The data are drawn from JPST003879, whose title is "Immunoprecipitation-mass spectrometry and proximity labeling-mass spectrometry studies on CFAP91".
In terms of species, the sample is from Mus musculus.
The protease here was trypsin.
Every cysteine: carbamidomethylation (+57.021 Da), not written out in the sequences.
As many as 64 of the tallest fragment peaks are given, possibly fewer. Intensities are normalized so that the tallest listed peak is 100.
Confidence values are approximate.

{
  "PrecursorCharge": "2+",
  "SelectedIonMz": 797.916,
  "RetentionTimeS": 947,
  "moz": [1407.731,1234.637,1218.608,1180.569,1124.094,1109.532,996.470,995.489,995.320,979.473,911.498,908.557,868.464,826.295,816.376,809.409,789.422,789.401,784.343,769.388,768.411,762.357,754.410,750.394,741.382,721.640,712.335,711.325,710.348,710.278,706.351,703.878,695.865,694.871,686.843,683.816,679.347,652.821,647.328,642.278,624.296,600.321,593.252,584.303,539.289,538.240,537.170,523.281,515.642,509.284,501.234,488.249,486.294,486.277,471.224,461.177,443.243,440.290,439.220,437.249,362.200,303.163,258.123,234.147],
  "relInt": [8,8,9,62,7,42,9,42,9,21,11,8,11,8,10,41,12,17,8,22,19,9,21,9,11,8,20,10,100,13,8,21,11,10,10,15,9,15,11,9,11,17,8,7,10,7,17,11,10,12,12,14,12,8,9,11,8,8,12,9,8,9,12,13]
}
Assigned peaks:
234.15 y2
362.20 y3
486.29 b5
647.33 y11++
694.87 y12-H2O++
703.88 y12++
710.35 y6
754.41 y13++
768.41 b7-H2O
769.39 b7-NH3
789.40 precursor-NH3++
809.41 y7
868.46 b8-NH3
995.49 y8
1109.53 y9
1180.57 y10
First choice: STLIANWVSNFQSK
Confidence: confident
Modified residues: none | Theoretical neutral mass: 1593.8151 Da | Matched intensity: 47% | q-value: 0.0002 | From protein: Tetratricopeptide repeat protein 41 (Ttc41, Q692V3) | Organism: Mus musculus | Neutral mass: 1593.817 Da | Residues the ladder does not order: S9-F11, S13-K14